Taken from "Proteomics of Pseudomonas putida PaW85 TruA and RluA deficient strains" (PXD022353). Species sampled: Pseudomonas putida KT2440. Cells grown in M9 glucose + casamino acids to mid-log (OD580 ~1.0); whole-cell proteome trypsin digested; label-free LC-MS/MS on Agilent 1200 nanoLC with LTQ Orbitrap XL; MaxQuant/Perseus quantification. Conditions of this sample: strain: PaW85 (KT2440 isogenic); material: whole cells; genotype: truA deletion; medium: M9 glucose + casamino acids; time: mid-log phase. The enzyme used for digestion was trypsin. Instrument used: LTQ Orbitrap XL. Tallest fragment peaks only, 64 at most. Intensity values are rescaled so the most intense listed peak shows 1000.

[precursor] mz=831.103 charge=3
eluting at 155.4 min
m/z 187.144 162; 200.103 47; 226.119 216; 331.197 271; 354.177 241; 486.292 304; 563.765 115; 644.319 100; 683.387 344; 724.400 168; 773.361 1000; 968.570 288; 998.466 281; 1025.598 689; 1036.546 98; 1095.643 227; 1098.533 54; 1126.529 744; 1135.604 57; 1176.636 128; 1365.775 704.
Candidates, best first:
* MARDGIEPQQPGSVGPLAQIEAVK [90%]
Modified residues: none
Formula: C107H179N31O35S
Intensity explained: 82%
Explained peaks: int(AQ) (200.103), int(PQ) (226.119), a3 (331.197), int(PQQ) (354.177), b10^2 (563.765), b6 (644.319), y14^2 (683.387), b7 (773.361), y9 (968.570), b9 (998.466), y10 (1025.598), a10 (1098.533), b10 (1126.529), y14 (1365.775)